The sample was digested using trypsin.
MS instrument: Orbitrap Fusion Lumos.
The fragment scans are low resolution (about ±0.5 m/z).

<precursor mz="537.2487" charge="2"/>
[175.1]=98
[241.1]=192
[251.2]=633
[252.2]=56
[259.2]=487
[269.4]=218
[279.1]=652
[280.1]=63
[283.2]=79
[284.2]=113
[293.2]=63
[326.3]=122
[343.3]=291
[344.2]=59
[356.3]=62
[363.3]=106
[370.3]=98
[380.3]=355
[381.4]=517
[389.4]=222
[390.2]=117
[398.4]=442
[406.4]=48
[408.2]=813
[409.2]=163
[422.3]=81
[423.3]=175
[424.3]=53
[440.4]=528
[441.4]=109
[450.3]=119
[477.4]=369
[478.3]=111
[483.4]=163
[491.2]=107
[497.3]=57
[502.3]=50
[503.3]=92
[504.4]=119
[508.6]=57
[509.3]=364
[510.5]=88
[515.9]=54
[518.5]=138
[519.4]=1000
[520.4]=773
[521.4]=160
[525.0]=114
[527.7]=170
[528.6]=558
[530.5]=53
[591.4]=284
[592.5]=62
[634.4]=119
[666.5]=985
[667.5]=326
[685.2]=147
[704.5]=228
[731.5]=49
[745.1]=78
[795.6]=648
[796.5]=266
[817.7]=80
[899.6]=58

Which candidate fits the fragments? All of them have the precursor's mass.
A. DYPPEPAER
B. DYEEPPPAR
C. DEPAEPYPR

The answer is B. b and y ions that find a matching peak: 5 for A, 12 for B and 2 for C.

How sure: 99%
Fragment matches: 666.5: y6 | 408.2: b3 | 279.1: b2 | 795.6: y7 | 251.2: a2 | 528.6: p-H2O++ | 440.4: y4 | 398.4: y7++ | 380.3: a3 | 667.5: y6 isotope | 343.3: y3 | 796.5: y7 isotope | 269.4: y5++ | 423.3: y4-NH3 | 409.2: b3 isotope | 326.3: y3-NH3 | 634.4: b5 | 441.4: y4 isotope | 175.1: y1 | 899.6: b8 | 424.3: y4-NH3 isotope | 731.5: b6